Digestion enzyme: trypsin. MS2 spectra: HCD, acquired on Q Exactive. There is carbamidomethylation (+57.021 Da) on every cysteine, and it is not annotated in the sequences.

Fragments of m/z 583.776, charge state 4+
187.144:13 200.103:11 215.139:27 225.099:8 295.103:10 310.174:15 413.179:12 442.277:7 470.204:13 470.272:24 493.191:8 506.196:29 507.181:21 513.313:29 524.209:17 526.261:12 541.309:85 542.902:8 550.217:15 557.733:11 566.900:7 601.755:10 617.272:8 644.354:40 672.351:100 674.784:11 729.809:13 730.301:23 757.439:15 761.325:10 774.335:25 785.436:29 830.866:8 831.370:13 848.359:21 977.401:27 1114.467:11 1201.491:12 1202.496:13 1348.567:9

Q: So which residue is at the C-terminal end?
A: K, lysine.

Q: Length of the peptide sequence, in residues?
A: It has 20 residues.

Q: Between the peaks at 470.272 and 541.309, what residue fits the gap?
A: Delta = 71.037; match: alanine (A) (residue mass 71.037).

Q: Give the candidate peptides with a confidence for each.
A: REIAAMLAQFSHESGSFCYK
Assignment confidence: 99%

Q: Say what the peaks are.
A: 200.10 internal AQ, 225.10 internal SH, 310.17 y2, 442.28 a4, 470.20 y3, 470.27 b4, 513.31 a5, 541.31 b5, 557.73 y9++, 617.27 y4, 644.35 a6, 672.35 b6, 674.78 y11++, 729.81 y12-H2O++, 730.30 y12-NH3++, 757.44 a7, 761.33 y6, 774.34 y13++, 785.44 b7, 830.87 y14++, 831.37 y14++ M+1, 848.36 y7, 977.40 y8, 1114.47 y9, 1201.49 y10, 1202.50 y10 M+1, 1348.57 y11